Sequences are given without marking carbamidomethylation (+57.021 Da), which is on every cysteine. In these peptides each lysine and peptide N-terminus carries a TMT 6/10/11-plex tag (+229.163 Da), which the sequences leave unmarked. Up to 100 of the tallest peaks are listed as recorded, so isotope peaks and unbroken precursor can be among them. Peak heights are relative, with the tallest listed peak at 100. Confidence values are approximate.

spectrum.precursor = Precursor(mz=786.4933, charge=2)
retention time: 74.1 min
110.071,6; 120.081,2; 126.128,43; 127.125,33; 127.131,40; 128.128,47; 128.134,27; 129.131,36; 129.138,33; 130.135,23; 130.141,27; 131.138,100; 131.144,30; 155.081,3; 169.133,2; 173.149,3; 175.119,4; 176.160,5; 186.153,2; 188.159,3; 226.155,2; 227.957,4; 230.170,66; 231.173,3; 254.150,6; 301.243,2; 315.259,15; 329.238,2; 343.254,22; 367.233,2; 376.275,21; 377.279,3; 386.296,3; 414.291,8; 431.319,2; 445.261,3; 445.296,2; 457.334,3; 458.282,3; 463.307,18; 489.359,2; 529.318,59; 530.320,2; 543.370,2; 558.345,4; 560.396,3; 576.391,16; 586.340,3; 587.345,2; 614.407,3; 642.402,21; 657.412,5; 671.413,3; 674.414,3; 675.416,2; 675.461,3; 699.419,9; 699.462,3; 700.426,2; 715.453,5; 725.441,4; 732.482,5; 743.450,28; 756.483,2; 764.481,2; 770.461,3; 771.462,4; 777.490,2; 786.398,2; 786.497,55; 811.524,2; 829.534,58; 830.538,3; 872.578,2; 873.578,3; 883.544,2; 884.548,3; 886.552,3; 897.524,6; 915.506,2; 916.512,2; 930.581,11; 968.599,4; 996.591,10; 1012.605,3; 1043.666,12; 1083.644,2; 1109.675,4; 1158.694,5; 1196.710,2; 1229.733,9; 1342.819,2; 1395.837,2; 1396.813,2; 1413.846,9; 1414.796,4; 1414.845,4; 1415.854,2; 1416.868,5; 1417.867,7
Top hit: LADLTPGVLSK 0.99
Modified residues: only the fixed ones; Monoisotopic mass: 1570.9700 Da; Bonds covered: 10 of 10; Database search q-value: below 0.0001; From protein: Short stop, isoform H (shot, A1Z9J3); Protein positions: 6137-6147; Species: Drosophila melanogaster; Neutral mass: 1570.972 Da
Ion assignments:
ion	m/z
reporter	126.128
reporter	127.125
reporter	127.131
reporter	128.128
reporter	128.134
reporter	129.131
reporter	129.138
reporter	130.135
reporter	130.141
reporter	131.138
reporter	131.144
int(PG)	155.081
cleaved tag	230.170
cleaved tag+i	231.173
int(PGV)	254.150
a(1)	315.259
b(1)	343.254
int(PGVL)	367.233
y(1)	376.275
y(1)+i	377.279
a(2)	386.296
b(2)	414.291
y(2)-H2O	445.296
y(2)	463.307
b(3)	529.318
b(3)+i	530.320
y(3)	576.391
a(4)	614.407
b(4)	642.402
y(4)	675.461
y(5)-NH3	715.453
b(5)-H2O	725.441
y(5)	732.482
b(5)	743.450
prec-H2O^2	777.490
prec^2	786.497
y(6)-H2O	811.524
y(6)	829.534
y(6)+i	830.538
b(7)	897.524
y(7)	930.581
a(8)	968.599
b(8)	996.591
y(8)	1043.666
b(9)	1109.675
y(9)	1158.694
b(10)	1196.710
y(10)	1229.733

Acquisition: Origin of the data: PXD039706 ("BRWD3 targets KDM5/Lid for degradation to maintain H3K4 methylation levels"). Sample organism: Drosophila melanogaster. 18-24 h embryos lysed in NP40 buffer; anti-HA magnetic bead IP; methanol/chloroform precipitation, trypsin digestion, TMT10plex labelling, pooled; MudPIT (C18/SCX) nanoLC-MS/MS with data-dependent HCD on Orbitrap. Experimental condition: material: embryos; time: 18-24 h after egg laying; extract: anti-HA immunoprecipitation; mixed conditions: BRWD3-HA IP and Oregon-R control IP, 3 replicates each. Enzymatic digestion was performed using trypsin. The measurements used Orbitrap Fusion as the mass spectrometer and HCD for fragmentation.